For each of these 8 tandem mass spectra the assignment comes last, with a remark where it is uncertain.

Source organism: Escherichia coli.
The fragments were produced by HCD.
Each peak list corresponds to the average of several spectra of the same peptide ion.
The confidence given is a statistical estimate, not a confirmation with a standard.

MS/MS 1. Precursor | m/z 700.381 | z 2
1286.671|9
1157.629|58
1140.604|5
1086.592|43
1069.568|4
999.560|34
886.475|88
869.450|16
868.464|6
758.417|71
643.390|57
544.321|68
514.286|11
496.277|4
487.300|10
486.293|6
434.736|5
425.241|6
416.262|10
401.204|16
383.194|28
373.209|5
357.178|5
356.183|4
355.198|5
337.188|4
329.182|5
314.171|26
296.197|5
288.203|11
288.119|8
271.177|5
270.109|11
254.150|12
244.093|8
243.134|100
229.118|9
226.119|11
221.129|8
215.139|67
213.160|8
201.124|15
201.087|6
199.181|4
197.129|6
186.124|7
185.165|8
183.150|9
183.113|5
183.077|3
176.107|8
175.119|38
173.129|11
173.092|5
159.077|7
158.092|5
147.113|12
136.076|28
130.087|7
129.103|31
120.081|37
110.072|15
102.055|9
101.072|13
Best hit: IEASLQDVGAQIR
Confidence: 99%
Competing matches: none found
Chemical formula: C59H102N18O21
Bond coverage: 12 of 12
From protein: Regulatory ATPase RavA (ravA, P31473)
Order not fixed by the main ion series: none
Identified fragments: 101.072: imm(Q), 102.055: imm(E), 158.092: y1-NH3, 159.077: int AS, 173.092: int EA-CO, 173.129: int SL-CO, 175.119: y1, 183.077: int EA-H2O, 183.113: int SL-H2O, 201.087: int EA, 201.124: int SL, 215.139: a2, 243.134: b2, 244.093: int QD, 270.109: int EAS-H2O, 271.177: y2-NH3, 288.119: int EAS, 288.203: y2, 314.171: b3, 329.182: int SLQ, 357.178: int LQD, 373.209: a4, 383.194: b4-H2O, 401.204: b4, 416.262: y3, 434.736: y8-H2O(2+), 486.293: a5, 487.300: y4, 496.277: b5-H2O, 514.286: b5, 544.321: y5, 643.390: y6, 758.417: y7, 868.464: y8-H2O, 869.450: y8-NH3, 886.475: y8, 999.560: y9, 1069.568: y10-NH3, 1086.592: y10, 1140.604: y11-NH3, 1157.629: y11, 1286.671: y12

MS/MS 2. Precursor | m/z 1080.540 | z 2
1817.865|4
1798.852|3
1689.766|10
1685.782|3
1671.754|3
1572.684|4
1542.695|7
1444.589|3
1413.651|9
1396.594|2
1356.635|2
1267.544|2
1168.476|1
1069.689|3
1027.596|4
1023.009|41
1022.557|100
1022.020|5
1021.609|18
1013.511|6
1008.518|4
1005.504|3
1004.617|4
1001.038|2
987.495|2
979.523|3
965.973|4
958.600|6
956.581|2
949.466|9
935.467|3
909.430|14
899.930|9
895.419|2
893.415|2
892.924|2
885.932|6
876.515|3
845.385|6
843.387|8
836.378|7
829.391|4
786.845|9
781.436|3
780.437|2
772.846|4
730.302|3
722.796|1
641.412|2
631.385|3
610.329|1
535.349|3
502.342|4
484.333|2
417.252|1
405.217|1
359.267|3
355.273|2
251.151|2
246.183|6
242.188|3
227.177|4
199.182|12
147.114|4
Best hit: IIKFEGC(cam)YHGHADC(cam)LLVK
Confidence: 90%
Competing matches: none found
Chemical formula: C97H150N26O26S2
Bond coverage: 7 of 17
From protein: Glutamate-1-semialdehyde 2,1-aminomutase (hemL, P23893)
Order not fixed by the main ion series: G6-L15
Identified fragments: 147.114: y1, 199.182: a2, 227.177: b2, 246.183: y2, 355.273: b3, 359.267: y3, 484.333: b4-H2O, 502.342: b4, 631.385: b5

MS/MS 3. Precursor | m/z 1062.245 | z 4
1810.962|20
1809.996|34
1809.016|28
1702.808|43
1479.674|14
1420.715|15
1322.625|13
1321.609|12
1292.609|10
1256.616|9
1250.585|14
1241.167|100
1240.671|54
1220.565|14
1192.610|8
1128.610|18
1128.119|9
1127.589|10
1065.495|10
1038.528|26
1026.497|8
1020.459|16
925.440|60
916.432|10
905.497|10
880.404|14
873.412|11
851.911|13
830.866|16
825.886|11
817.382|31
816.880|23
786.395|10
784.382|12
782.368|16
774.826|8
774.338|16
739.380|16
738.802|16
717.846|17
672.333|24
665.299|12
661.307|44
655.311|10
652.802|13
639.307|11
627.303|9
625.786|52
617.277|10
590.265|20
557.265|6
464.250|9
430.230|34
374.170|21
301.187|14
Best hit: IGSDEMWDRAEADLAVALEEN(deam)NIPFEYQLGEGAFYGPK
Confidence: 35%
Competing matches: IGSDEMWDRAEADLAVALEENN(deam)IPFEYQLGEGAFYGPK (25%)
The doubt is over which residue is modified.
Identified fragments under the best match: 301.187: y3, 374.170: int PFE, 464.250: y4, 665.299: int PFEYQ, 738.802: b13(2+), 739.380: y7, 830.866: b15(2+), 851.911: y15(2+), 880.404: b16(2+), 925.440: y9, 1038.528: y10, 1702.808: y15

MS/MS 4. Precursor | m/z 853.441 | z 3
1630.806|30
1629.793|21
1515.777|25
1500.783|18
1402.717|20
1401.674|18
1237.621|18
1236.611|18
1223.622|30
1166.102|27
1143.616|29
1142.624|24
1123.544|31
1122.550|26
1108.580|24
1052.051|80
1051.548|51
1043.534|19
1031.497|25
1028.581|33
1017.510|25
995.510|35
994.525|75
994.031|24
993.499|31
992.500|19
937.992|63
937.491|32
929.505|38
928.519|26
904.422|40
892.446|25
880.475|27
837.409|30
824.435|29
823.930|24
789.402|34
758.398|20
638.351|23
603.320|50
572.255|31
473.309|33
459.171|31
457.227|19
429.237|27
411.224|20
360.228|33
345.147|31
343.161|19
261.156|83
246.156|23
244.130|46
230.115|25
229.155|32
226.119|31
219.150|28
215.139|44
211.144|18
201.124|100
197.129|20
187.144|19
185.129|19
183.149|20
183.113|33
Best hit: IDDIDLNLEDFVQRVNADIVNK
Confidence: 90%
Competing matches: none found
Chemical formula: C111H180N30O39
Bond coverage: 9 of 21
From protein: Methionine--tRNA ligase (metG, P00959)
Order not fixed by the main ion series: I1-I4, E9-Q13, R14-D18, N21-K22
Identified fragments: 201.124: a2, 244.130: y2-NH3, 261.156: y2, 343.161: int DLN, 360.228: y3, 429.237: a4, 457.227: b4, 459.171: int DDID, 473.309: y4, 572.255: b5, 823.930: y14(2+), 824.435: y14(2+)+i, 880.475: y15(2+), 937.491: y16(2+), 937.992: y16(2+)+i, 994.031: y17(2+), 1028.581: y9, 1051.548: y18(2+), 1052.051: y18(2+)+i, 1500.783: y13-NH3, 1629.793: y14-NH3, 1630.806: y14-NH3+i

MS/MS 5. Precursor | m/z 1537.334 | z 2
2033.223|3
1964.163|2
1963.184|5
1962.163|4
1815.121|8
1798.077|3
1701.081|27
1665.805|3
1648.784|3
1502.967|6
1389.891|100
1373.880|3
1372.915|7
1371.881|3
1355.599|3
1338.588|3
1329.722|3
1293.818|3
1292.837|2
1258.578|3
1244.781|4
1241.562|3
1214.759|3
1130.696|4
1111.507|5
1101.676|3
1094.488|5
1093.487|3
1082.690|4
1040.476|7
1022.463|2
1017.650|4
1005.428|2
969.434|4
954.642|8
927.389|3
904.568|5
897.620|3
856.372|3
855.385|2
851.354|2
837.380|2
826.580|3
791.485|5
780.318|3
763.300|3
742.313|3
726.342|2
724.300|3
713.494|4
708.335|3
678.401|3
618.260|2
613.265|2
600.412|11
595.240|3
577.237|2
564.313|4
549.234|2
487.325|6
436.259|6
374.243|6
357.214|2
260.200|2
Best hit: IFSGSYAENAAFN(deam)PTLPPLQGALILLNLK
Confidence: 99%
Competing matches: none found
Chemical formula: C144H225N33O41
Bond coverage: 19 of 28
From protein: Cytidine deaminase (cdd, P0ABF6)
Order not fixed by the main ion series: I1-A7, P14-T15, P18-L19, L28-K29
Identified fragments: 260.200: y2, 357.214: y3-NH3, 374.243: y3, 436.259: int PPLQ, 487.325: y4, 564.313: int PPLQGA, 600.412: y5, 708.335: b7-H2O, 713.494: y6, 726.342: b7, 826.580: y7, 837.380: b8-H2O, 855.385: b8, 897.620: y8, 954.642: y9, 969.434: b9, 1022.463: b10-H2O, 1040.476: b10, 1082.690: y10, 1093.487: b11-H2O, 1094.488: b11-NH3, 1111.507: b11, 1241.562: b12-NH3, 1258.578: b12, 1292.837: y12, 1355.599: b13-H2O, 1389.891: y13, 1502.967: y14, 1701.081: y16, 1798.077: y17-H2O, 1963.184: y18, 1964.163: y18+i

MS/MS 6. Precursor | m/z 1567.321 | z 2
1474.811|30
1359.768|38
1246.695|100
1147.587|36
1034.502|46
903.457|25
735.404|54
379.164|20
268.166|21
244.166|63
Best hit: IKNSVETMMVNLEGVEIPLGMISQYLPK
Confidence: 60%
Competing matches: none found
Identified fragments: 244.166: y2, 268.166: int PLG, 379.164: int SQY, 735.404: y6, 903.457: b8, 1034.502: b9, 1246.695: y11, 1359.768: y12

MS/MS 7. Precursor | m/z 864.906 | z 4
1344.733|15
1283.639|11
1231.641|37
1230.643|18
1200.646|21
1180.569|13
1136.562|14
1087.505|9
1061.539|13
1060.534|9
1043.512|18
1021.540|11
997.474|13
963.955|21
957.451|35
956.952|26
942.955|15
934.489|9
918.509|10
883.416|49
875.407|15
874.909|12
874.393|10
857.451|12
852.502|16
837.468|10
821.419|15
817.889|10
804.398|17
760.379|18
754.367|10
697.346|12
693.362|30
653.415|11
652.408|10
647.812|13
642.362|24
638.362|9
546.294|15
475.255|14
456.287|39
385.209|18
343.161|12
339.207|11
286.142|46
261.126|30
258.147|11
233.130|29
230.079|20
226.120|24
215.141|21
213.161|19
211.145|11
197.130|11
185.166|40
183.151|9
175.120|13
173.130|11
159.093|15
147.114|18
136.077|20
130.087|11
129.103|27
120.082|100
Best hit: IFDRNNPWHNVNGSN(deam)FPYFDSLQFADNVK
Confidence: 55%
Competing matches: IFDRNNPWHNVN(deam)GSNFPYFDSLQFADNVK (40%)
The doubt is over which residue is modified.
From protein: Probable ABC transporter periplasmic-binding protein SapA (sapA, Q47622)
Identified fragments under the best match: 120.082: imm(F), 129.103: y1-H2O, 130.087: y1-NH3, 136.077: imm(Y), 147.114: y1, 159.093: imm(W), 230.079: int DN, 233.130: int PY-CO, 261.126: int PY, 475.255: y4, 546.294: y5, 647.812: b10(2+), 693.362: y6, 697.346: b11(2+), 754.367: b12(2+), 760.379: b6, 804.398: y7-NH3, 817.889: b14-NH3(2+), 821.419: y7, 874.909: b15-H2O(2+), 875.407: b15-NH3(2+), 957.451: b16(2+), 1021.540: y9, 1043.512: b8, 1087.505: b18(2+), 1136.562: y10, 1180.569: b9, 1283.639: y11

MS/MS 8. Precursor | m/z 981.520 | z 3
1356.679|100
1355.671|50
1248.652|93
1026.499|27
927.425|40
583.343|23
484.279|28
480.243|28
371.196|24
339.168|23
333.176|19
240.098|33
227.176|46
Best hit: ILEQVQLALDN(deam)AQEKPDVIYLTGGSAR
Confidence: 60%
Competing matches: none found
Identified fragments: 227.176: b2, 371.196: int LEQ, 484.279: b4, 583.343: b5, 1248.652: y12